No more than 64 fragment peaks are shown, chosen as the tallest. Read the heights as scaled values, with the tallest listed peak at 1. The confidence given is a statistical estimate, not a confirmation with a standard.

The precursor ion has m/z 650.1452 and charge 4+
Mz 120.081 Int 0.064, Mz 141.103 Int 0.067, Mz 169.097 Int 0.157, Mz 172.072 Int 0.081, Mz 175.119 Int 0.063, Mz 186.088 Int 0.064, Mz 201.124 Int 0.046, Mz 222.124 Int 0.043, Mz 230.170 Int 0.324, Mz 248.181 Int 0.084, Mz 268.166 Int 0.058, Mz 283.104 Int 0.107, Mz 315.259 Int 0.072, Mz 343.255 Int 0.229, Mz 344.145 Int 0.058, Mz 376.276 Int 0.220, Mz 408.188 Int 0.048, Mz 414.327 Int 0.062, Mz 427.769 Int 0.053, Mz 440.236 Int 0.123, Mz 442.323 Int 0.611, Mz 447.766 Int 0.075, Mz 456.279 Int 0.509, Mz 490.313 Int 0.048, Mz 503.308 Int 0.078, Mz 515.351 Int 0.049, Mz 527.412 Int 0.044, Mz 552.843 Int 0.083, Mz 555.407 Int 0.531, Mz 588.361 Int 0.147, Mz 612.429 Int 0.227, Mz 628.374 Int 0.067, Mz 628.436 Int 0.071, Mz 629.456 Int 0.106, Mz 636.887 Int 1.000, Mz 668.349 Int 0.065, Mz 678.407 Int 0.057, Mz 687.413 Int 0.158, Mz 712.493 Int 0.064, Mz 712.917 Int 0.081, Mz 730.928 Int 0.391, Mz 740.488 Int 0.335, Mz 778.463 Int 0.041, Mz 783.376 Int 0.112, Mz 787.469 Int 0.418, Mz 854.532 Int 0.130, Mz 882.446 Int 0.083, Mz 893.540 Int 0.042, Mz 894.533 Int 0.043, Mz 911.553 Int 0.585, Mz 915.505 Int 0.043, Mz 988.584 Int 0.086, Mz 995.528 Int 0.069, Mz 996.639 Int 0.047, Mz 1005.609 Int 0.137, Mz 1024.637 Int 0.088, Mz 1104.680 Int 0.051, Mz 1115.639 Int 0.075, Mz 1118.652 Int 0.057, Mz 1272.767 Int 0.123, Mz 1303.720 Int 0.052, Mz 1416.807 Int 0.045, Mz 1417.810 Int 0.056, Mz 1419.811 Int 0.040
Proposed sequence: [+229.1629]-LVIGQNGILSTPAVSC[+57.0215]IIRK[+229.1629]
Est. probability: 0.99
Modifications: a TMT 6/10/11-plex tag on the N-terminus, carbamidomethylation on C16 and a TMT 6/10/11-plex tag on K20 | Formula: C110[13C]8H207N29[15N]2O31S | Precursor error: +0.5 ppm | Cleavages seen: 15 of 19 | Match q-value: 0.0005 | Protein: Phosphoglucomutase-1 (PGM1, P36871) | Position in protein: 86-105 | Protein's organism: Homo sapiens | Observed mass: 2596.552 Da
Assigned peaks: 141.103 internal PA-CO, 169.097 internal PA, 172.072 internal NG, 186.088 internal GQ, 201.124 internal LS, 230.170 whole tag, 268.166 internal PAV, 315.259 a1, 343.255 b1, 376.276 y1, 414.327 a2, 442.323 b2, 503.308 y6++, 515.351 y2-NH3, 527.412 a3, 552.843 y7++, 555.407 b3, 588.361 y8++, 612.429 b4, 628.374 y9-NH3++, 628.436 y3-NH3, 636.887 y9++, 678.407 y10-H2O++, 687.413 y10++, 712.493 a5, 730.928 y11++, 740.488 b5, 778.463 y12-H2O++, 787.469 y12++, 854.532 b6, 893.540 b7-H2O, 894.533 b7-NH3, 911.553 b7, 988.584 y6-NH3, 996.639 a8, 1005.609 y6, 1024.637 b8, 1104.680 y7, 1272.767 y9

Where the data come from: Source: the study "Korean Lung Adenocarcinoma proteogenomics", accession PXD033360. The material is from Homo sapiens. Experimental condition: material: lung tissue; clinical group: never-smoker lung adenocarcinoma without EGFR or ALK alteration; extract: tryptic peptides, high-pH reversed-phase fraction, global proteome; fraction: 7. Protease: trypsin. The instrument in this experiment was Q Exactive; ions were fragmented by HCD.